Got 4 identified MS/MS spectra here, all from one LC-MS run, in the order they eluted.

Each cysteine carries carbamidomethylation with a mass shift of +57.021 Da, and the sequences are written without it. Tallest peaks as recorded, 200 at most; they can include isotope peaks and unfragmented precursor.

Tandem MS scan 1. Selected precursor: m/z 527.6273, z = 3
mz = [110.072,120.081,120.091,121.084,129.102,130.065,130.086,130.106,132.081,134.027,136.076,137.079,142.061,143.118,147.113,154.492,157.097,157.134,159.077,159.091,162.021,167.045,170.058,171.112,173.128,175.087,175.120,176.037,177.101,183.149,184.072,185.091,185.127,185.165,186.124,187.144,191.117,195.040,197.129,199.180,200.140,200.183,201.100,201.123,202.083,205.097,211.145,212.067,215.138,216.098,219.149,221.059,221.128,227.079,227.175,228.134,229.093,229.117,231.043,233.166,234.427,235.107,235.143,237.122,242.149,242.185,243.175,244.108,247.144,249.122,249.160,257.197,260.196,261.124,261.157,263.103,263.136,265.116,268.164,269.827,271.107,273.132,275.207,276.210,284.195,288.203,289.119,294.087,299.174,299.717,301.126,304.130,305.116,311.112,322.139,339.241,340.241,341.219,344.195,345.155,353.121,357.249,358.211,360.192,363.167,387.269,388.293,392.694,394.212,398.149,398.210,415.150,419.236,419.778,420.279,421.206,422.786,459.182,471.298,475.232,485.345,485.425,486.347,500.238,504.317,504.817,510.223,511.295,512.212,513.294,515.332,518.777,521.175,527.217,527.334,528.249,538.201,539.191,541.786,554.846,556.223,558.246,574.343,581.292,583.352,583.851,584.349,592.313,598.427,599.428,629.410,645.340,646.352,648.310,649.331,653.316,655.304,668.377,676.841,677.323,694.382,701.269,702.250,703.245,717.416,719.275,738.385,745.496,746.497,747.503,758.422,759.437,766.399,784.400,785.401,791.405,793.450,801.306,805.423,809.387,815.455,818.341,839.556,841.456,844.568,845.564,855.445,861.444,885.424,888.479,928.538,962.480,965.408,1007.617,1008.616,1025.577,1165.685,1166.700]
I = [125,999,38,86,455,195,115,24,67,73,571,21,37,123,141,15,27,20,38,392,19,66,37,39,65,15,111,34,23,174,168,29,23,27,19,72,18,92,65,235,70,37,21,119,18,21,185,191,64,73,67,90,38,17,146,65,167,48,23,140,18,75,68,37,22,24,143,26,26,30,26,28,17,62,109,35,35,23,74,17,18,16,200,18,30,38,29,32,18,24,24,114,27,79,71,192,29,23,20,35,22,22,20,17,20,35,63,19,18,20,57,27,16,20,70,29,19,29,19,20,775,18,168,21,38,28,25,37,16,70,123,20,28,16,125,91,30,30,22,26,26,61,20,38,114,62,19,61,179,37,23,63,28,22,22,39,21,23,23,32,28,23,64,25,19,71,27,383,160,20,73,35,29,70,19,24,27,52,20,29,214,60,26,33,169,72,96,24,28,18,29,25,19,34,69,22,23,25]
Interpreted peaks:
147.11 y1 +K
275.21 y2 +K
388.29 y3 +L
485.35 y4 +P
243.18 y4^2+
598.43 y5 +L
299.72 y5^2+
745.50 y6 +F
844.57 y7 +V
422.79 y7^2+
504.32 y8^2+ +Y
554.85 y9^2+ +T
583.35 y10^2+ +G
229.09 b2 +NN
129.10 y1-H2O
130.09 y1-NH3
257.20 y2-H2O
574.34 y10-H2O^2+
212.07 b2-NH3
398.15 b3-NH3
719.28 b6-NH3
818.34 b7-NH3
965.41 b8-NH3
201.10 a2
159.08 internal GT
183.15 internal LP-CO
211.15 internal LP
219.15 internal VF-CO
235.14 internal YV-CO
237.12 internal TY-CO
242.19 internal LK
244.11 internal WG
247.14 internal VF
263.14 internal YV
265.12 internal TY
304.13 internal GTY-H2O
322.14 internal GTY
339.24 internal PLK
345.16 internal WGT
358.21 internal FLP
421.21 internal GTYV
471.30 internal FLPL
120.08 Imm-F
136.08 Imm-Y
159.09 Imm-W
121.08 Imm-F isotope
130.11 y1-H2O isotope
137.08 Imm-Y isotope
276.21 y2 isotope
340.24 internal PLK isotope
486.35 y4 isotope
504.82 y8^2+ isotope
583.85 y10^2+ isotope
584.35 y10^2+ 2nd isotope
599.43 y5 isotope
746.50 y6 isotope
747.50 y6 2nd isotope
845.56 y7 isotope
Putative IDs:
1. NNWGTYVFLPLKK picked at isotope +1 (confidence 0.99)
Formula: C77H114N18O18 | Theoretical neutral mass: 1578.8558 Da | Backbone bonds with an ion: 11 of 12 | Protein's organism: Psylliodes chrysocephalus | Residues the ladder does not order: none

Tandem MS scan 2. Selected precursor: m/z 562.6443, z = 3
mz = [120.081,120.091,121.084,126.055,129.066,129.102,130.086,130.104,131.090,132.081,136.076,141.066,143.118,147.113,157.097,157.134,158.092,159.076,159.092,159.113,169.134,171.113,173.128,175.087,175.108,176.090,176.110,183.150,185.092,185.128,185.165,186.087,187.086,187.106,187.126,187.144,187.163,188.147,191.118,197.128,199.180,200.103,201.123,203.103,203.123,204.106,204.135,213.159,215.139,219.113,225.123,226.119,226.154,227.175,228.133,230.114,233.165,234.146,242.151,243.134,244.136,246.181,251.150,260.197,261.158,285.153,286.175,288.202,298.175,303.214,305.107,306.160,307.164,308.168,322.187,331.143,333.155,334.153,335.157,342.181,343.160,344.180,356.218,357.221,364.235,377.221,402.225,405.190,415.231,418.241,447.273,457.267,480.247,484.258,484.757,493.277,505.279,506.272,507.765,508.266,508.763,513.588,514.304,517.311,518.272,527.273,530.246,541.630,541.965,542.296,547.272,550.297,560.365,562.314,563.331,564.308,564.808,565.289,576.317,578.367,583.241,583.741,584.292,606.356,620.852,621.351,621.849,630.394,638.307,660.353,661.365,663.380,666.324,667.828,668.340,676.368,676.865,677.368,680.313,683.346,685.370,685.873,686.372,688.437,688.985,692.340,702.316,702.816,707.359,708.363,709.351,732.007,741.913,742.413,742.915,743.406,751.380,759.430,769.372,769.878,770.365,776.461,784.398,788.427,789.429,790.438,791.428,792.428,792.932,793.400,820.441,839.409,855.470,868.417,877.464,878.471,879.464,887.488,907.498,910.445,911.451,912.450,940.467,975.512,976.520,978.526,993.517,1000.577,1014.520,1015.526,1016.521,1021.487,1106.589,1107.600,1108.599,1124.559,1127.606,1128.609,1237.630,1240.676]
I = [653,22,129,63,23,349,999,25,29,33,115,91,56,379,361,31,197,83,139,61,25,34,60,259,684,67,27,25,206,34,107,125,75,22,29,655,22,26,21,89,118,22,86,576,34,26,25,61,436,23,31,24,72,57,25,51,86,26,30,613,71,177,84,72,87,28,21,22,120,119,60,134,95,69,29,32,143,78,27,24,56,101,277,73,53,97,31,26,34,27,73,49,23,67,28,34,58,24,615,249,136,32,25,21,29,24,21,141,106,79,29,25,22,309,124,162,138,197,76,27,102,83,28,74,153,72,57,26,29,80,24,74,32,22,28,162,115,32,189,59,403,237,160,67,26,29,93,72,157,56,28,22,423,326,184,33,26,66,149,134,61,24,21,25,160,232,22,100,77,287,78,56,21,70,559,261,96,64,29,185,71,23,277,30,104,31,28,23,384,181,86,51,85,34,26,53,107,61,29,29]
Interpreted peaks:
147.11 y1 +K
246.18 y2 +V
377.22 y3 +M
505.28 y4 +Q
576.32 y5 +A
707.36 y6 +M
820.44 y7 +L
877.46 y8 +G
1014.52 y9 +H
507.77 y9^2+
1127.61 y10 +I
564.31 y10^2+
620.85 y11^2+ +I
685.37 y12^2+ +E
741.91 y13^2+ +I
792.43 y14^2+ +T
203.10 b2 +TT
129.10 y1-H2O
130.09 y1-NH3
676.37 y12-H2O^2+
185.09 b2-H2O
298.18 b3-H2O
790.44 b7-H2O
175.11 a2
143.12 internal GL-CO
171.11 internal GL
187.14 internal TI-CO
197.13 internal TI-H2O
199.18 internal II-CO
200.10 internal AQ
215.14 internal TI
225.12 internal IE-H2O
227.18 internal II
243.13 internal IE
251.15 internal IH
331.14 internal MAQ
344.18 internal TIE
356.22 internal IEI
364.24 internal IIH
457.27 internal TIEI
493.28 internal EIIH
130.10 y1-H2O isotope
131.09 y1-NH3 isotope
176.11 a2 isotope
188.15 internal TI-CO isotope
204.11 b2 isotope
244.14 internal IE isotope
357.22 internal IEI isotope
508.27 y9^2+ isotope
508.76 y9^2+ 2nd isotope
564.81 y10^2+ isotope
621.35 y11^2+ isotope
621.85 y11^2+ 2nd isotope
676.87 y12-H2O^2+ isotope
677.37 y12-H2O^2+ 2nd isotope
685.87 y12^2+ isotope
686.37 y12^2+ 2nd isotope
708.36 y6 isotope
742.41 y13^2+ isotope
742.92 y13^2+ 2nd isotope
792.93 y14^2+ isotope
878.47 y8 isotope
1015.53 y9 isotope
1016.52 y9 2nd isotope
1128.61 y10 isotope
Putative IDs:
1. TTIEIIHGLMAQMVK picked at isotope +1 (confidence 0.99)
Formula: C74H129N19O21S2 | Theoretical neutral mass: 1683.9052 Da | Backbone bonds with an ion: 14 of 14 | Protein's organism: Psylliodes chrysocephalus | Residues the ladder does not order: none

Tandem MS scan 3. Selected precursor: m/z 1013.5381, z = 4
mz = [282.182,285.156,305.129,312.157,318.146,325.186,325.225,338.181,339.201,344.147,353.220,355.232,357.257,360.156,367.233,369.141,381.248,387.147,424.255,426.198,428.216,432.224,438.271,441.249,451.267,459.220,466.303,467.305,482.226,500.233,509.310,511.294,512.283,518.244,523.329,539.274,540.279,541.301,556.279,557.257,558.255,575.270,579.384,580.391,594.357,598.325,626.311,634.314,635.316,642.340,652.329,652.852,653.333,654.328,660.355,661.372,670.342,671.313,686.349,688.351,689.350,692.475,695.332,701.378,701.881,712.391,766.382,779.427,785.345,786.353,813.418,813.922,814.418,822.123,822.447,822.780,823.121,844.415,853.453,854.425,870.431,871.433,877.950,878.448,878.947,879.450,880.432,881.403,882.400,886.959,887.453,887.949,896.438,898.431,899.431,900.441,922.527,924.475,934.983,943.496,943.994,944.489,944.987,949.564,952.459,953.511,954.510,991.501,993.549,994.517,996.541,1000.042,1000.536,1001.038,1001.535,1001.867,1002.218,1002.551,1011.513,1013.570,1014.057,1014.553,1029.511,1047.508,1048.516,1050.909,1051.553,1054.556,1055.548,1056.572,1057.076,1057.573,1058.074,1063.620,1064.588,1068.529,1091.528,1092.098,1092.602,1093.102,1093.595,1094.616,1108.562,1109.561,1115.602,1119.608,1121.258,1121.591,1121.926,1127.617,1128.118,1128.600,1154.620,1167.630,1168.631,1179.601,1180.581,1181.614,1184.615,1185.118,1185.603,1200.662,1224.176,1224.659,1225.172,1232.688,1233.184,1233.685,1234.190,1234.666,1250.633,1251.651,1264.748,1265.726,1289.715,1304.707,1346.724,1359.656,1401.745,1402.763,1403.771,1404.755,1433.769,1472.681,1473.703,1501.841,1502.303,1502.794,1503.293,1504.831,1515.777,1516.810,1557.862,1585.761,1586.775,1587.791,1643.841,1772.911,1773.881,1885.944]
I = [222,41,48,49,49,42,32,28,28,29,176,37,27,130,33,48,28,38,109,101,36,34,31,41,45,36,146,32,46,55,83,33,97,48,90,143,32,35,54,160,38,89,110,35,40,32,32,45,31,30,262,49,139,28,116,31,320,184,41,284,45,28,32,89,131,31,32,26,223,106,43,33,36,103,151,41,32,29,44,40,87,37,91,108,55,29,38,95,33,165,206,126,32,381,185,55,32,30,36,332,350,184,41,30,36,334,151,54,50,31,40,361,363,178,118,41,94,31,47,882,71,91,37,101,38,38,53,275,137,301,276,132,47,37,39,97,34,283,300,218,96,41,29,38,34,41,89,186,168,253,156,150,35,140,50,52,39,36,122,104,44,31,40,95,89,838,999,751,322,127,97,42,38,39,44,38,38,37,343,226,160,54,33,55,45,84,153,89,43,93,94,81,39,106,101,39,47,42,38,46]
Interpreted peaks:
338.18 y2 +YR
451.27 y3 +I
953.51 y7
1054.56 y8 +T
1167.63 y9 +L
1304.71 y10 +H
652.85 y10^2+
1401.75 y11 +P
701.38 y11^2+
1515.78 y12 +N
1643.84 y13 +Q
822.45 y13^2+
1772.91 y14 +E
886.96 y14^2+
1885.94 y15 +L
943.50 y15^2+
1000.04 y16^2+ +I
1056.57 y17^2+ +L
1092.10 y18^2+ +A
1127.62 y19^2+ +A
1232.69 y21^2+ +PL
822.12 y21^3+
1501.84 y26^2+
1121.26 y29^3+ +PDF
518.24 b5
575.27 b6 +G
688.35 b7 +L
1047.51 b10 +PDF
1472.68 b14
1585.76 b15 +L
813.42 y13-H2O^2+
877.95 y14-H2O^2+
878.45 y14-NH3^2+
934.98 y15-NH3^2+
1224.18 y21-NH3^2+
387.15 b4-H2O
500.23 b5-H2O
557.26 b6-H2O
670.34 b7-H2O
660.36 a7
282.18 internal PLA
312.16 internal PVD
325.19 internal NLP
353.22 internal PLAA
360.16 internal PDF
381.25 internal LGLP
426.20 internal PVDN
438.27 internal NLPL
459.22 internal DFPV
466.30 internal PLAAL
556.28 internal PDFPV
579.38 internal PLAALI
467.31 internal PLAAL isotope
558.26 b6-H2O isotope
580.39 internal PLAALI isotope
689.35 b7 isotope
701.88 y11^2+ isotope
813.92 y13-H2O^2+ isotope
814.42 y13-H2O^2+ 2nd isotope
878.95 y14-NH3^2+ isotope
879.45 y14-NH3^2+ 2nd isotope
887.45 y14^2+ isotope
887.95 y14^2+ 2nd isotope
943.99 y15^2+ isotope
944.49 y15^2+ 2nd isotope
944.99 y15^2+ 3rd isotope
954.51 y7 isotope
1000.54 y16^2+ isotope
1001.04 y16^2+ 2nd isotope
1001.54 y16^2+ 3rd isotope
1048.52 b10 isotope
1057.08 y17^2+ isotope
1057.57 y17^2+ 2nd isotope
1058.07 y17^2+ 3rd isotope
1092.60 y18^2+ isotope
1093.10 y18^2+ 2nd isotope
1093.60 y18^2+ 3rd isotope
1121.59 y29^3+ isotope
1121.93 y29^3+ 2nd isotope
1128.12 y19^2+ isotope
1168.63 y9 isotope
1233.18 y21^2+ isotope
1233.69 y21^2+ 2nd isotope
1234.19 y21^2+ 3rd isotope
1586.78 b15 isotope
1587.79 b15 2nd isotope
Putative IDs:
1. ESSTLGLPDFPVDNLPLAALILEQNPHLTPYEIIYR picked at isotope +2 (confidence 0.90)
2. ESSTLGLPDFPVDN(deam)LPLAALILEQNPHLTPYEIIYR picked at isotope +1 (confidence 0.05)
The extra dalton could be deamidation or an isotope peak.
Formula: C187H290N44O56 | Theoretical neutral mass: 4048.1197 Da | Backbone bonds with an ion: 21 of 35 | Protein's organism: Psylliodes chrysocephalus | Residues the ladder does not order: E1-L5, P8-F10, P11-N14, P16-L17, P30-I33, Y35-R36

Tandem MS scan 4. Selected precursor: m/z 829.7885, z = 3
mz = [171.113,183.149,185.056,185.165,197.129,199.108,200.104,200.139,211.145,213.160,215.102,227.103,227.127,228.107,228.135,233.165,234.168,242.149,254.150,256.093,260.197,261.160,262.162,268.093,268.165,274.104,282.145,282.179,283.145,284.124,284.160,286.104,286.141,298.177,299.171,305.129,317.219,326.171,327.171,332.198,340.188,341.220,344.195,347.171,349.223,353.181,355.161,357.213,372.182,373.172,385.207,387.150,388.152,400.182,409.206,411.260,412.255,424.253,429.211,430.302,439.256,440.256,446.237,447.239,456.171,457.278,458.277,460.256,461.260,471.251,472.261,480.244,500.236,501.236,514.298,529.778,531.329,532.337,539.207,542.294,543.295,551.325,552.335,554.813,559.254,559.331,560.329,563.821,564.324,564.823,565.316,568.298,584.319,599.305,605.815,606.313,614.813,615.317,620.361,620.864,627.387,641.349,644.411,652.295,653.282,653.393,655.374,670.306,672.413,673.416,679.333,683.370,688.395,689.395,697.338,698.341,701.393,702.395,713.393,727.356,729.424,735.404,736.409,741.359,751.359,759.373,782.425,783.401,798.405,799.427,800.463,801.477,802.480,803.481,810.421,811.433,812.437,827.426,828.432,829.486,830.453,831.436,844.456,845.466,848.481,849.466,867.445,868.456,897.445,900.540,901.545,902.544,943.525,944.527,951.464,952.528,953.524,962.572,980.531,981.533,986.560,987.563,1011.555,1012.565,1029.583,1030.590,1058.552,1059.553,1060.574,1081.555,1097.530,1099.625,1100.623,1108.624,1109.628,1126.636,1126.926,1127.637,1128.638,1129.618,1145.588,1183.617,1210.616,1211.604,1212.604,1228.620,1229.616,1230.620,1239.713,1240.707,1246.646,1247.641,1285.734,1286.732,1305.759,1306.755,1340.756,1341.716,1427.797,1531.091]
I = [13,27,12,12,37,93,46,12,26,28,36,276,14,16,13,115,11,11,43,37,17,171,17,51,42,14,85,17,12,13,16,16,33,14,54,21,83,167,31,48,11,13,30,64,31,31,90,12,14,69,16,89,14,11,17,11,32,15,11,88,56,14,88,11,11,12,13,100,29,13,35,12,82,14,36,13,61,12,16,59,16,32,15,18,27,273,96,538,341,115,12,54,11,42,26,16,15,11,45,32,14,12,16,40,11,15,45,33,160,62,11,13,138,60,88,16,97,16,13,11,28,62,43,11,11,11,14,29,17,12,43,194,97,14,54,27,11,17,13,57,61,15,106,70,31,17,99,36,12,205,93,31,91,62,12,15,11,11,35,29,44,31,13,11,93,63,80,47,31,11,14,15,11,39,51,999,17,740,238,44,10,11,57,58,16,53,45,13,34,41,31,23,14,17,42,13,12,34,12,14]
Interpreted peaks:
260.20 y2 +IK
317.22 y3 +G
430.30 y4 +L
688.40 y6 +EE
801.48 y7 +L
900.54 y8 +V
1029.58 y9 +E
1126.64 y10 +P
563.82 y10^2+
1239.71 y11 +L
620.36 y11^2+
1340.76 y12 +T
1427.80 y13 +S
261.16 b2 +IF
332.20 b3 +A
460.26 b4 +Q
559.33 b5 +V
672.41 b6 +L
729.42 b7 +G
844.46 b8 +D
943.53 b9 +V
1058.55 b10 +D
1145.59 b11 +S
1246.65 b12 +T
1108.62 y10-H2O
554.81 y10-H2O^2+
542.29 b5-NH3
655.37 b6-NH3
827.43 b8-NH3
1228.62 b12-H2O
1341.72 b13-H2O
233.17 a2
531.33 a5
644.41 a6
171.11 internal LG
183.15 internal LP-CO
185.17 internal VL-CO
199.11 internal PE-CO
200.10 internal AQ
200.14 internal QV-CO
211.15 internal LP
213.16 internal VL
215.10 internal DV
227.10 internal PE
228.14 internal QV
286.14 internal LGD
299.17 internal AQV
326.17 internal PEV
340.19 internal LPE
341.22 internal QVL
347.17 internal FAQ
385.21 internal VLGD
387.15 internal GDVD
412.26 internal AQVL
439.26 internal LPEV
446.24 internal FAQV
568.30 internal PEVLE
697.34 internal PEVLEE
228.11 internal PE isotope
234.17 a2 isotope
262.16 b2 isotope
327.17 internal PEV isotope
388.15 internal GDVD isotope
440.26 internal LPEV isotope
447.24 internal FAQV isotope
461.26 b4 isotope
532.34 a5 isotope
543.30 b5-NH3 isotope
560.33 b5 isotope
564.32 y10^2+ isotope
564.82 y10^2+ 2nd isotope
620.86 y11^2+ isotope
673.42 b6 isotope
689.40 y6 isotope
698.34 internal PEVLEE isotope
802.48 y7 isotope
803.48 y7 2nd isotope
828.43 b8-NH3 isotope
845.47 b8 isotope
901.55 y8 isotope
902.54 y8 2nd isotope
944.53 b9 isotope
1030.59 y9 isotope
1059.55 b10 isotope
1109.63 y10-H2O isotope
1127.64 y10 isotope
1128.64 y10 2nd isotope
1229.62 b12-H2O isotope
1230.62 b12-H2O 2nd isotope
1240.71 y11 isotope
1247.64 b12 isotope
Putative IDs:
1. IFAQVLGDVDSTLPEVLEELGIK picked at isotope +2 (confidence 0.99)
Formula: C113H185N25O37 | Theoretical neutral mass: 2484.3363 Da | Backbone bonds with an ion: 19 of 22 | Protein's organism: Psylliodes chrysocephalus | Residues the ladder does not order: I1-F2, I22-K23

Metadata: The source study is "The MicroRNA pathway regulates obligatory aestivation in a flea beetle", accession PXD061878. Source organism: Psylliodes chrysocephalus. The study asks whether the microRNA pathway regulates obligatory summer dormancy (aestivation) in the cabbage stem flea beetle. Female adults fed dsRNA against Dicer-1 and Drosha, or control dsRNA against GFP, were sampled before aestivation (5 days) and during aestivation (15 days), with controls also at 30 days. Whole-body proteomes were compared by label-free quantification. Experimental condition: material: whole body, adult females (pool of 4). The peptides come from proteins digested with trypsin. Instrument used: Q Exactive. Fragmentation used: HCD.